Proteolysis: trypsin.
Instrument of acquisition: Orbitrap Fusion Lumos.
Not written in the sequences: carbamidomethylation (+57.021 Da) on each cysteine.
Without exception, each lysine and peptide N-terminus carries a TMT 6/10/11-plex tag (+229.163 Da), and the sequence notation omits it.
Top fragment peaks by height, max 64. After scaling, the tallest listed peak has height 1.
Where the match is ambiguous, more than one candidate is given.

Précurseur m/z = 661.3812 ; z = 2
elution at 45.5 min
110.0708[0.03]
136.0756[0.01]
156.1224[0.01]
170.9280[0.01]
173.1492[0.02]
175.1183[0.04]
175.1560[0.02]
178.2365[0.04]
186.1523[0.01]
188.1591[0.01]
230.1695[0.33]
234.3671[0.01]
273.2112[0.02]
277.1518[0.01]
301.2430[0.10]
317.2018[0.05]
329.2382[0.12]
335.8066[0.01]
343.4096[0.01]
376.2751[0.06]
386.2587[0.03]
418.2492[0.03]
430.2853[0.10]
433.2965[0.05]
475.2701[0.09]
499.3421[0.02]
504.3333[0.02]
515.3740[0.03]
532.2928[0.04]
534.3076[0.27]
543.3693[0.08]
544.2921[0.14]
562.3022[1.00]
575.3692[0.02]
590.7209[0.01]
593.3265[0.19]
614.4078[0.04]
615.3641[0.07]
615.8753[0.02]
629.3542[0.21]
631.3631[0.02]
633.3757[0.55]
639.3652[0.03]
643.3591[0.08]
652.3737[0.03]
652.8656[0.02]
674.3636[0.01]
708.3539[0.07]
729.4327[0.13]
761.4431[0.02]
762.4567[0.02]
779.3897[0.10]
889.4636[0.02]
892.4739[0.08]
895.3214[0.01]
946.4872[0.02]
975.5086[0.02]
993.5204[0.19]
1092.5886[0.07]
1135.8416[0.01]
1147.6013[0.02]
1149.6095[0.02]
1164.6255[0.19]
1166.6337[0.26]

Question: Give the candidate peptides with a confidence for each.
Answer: VTIADCGK [0.99]

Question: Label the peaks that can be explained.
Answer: y1 +K = 376.2751, y2 +G = 433.2965, y3 +C = 593.3265, y4 +D = 708.3539, y5 +A = 779.3897, y6 +I = 892.4739, y7 +T = 993.5204, b1 +V = 329.2382, b2 +T = 430.2853, b3 +I = 543.3693, b4 +A = 614.4078, b5 +D = 729.4327, b6 +C = 889.4636, b7 +G = 946.4872, y7-H2O = 975.5086, a1 = 301.2430, a3 = 515.3740, parent-H2O++ = 652.3737, parent-NH3++ = 652.8656, cleaved tag = 230.1695

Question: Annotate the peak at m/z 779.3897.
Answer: For m/z 779.3897, the assignment is y5: the last 5 residues (ADCGK), charge 1+.